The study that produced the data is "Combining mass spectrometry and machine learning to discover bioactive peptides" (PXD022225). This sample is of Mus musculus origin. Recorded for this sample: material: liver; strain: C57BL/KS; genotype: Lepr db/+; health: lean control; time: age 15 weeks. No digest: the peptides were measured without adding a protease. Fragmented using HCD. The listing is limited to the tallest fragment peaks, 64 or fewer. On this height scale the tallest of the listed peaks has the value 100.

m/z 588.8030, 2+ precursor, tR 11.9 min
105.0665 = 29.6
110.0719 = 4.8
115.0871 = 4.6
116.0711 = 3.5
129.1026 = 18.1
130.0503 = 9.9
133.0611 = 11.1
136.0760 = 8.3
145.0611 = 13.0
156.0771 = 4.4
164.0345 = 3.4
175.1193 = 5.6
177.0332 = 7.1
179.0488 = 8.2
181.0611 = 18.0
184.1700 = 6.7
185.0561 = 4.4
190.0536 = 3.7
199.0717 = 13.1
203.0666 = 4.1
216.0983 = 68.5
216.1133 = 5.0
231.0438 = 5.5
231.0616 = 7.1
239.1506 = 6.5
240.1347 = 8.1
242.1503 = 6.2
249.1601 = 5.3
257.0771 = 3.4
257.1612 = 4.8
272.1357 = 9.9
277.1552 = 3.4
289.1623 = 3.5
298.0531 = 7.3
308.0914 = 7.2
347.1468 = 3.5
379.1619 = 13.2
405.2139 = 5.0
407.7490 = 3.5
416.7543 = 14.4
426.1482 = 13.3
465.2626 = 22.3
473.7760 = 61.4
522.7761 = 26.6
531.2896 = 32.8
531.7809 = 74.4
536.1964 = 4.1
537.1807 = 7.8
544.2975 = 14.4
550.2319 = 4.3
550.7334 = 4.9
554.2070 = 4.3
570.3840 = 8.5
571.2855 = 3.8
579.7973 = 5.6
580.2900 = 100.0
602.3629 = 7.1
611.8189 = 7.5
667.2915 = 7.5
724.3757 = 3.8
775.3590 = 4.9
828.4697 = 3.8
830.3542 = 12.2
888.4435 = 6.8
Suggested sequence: DDTSRSIIRN (99%)
Chemical formula: C46H81N17O19
Error: +1.7 ppm
Explained intensity: 38%
Cleavages seen: 6 of 9
Source protein: Small ribosomal subunit protein eS28 (Rps28, P62858)
Residues: 36-45
Protein's organism: Mus musculus
Marked peaks: 133.0611 = y_1 | 203.0666 = a_2 | 231.0616 = b_2 | 272.1357 = y_2-NH3 | 289.1623 = y_2 | 465.2626 = y_8-NH3^2 | 473.7760 = y_8^2 | 522.7761 = b_9^2 | 531.2896 = y_9^2 | 579.7973 = p-H2O^2 | 580.2900 = p-NH3^2 | 602.3629 = y_5 | 775.3590 = b_7 | 828.4697 = y_7-NH3 | 888.4435 = b_8